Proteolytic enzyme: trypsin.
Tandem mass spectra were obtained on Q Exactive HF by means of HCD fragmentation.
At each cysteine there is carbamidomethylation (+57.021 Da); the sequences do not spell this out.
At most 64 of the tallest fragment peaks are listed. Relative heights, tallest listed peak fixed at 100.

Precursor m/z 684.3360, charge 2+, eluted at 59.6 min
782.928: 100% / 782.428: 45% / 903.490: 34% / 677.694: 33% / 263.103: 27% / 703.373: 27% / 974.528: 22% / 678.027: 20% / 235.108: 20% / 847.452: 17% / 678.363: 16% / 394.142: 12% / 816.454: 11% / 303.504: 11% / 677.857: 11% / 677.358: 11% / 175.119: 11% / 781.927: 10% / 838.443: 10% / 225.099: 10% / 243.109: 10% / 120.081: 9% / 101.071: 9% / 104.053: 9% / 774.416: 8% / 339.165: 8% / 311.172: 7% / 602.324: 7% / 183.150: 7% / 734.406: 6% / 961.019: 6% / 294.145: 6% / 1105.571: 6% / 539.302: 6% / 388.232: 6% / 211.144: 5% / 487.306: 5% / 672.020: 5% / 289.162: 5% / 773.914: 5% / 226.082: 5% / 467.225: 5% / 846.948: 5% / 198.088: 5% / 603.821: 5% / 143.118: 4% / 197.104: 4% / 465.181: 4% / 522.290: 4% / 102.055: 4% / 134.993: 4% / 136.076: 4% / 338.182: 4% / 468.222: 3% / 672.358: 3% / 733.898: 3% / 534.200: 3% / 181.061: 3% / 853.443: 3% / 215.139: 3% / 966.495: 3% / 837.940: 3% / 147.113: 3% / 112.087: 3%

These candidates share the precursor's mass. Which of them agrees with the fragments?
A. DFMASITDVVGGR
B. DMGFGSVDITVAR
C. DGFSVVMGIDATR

The peptide is DFMASITDVVGGR (A).

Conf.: 99%
Peak labels:
104.053 → Imm-M
112.087 → Imm-R-NH3
120.081 → Imm-F
175.119 → y1
235.108 → a2
263.103 → b2
289.162 → y3
388.232 → y4
394.142 → b3
465.181 → b4
487.306 → y5
534.200 → b5-H2O
602.324 → y6
703.373 → y7
816.454 → y8
903.490 → y9
974.528 → y10
1105.571 → y11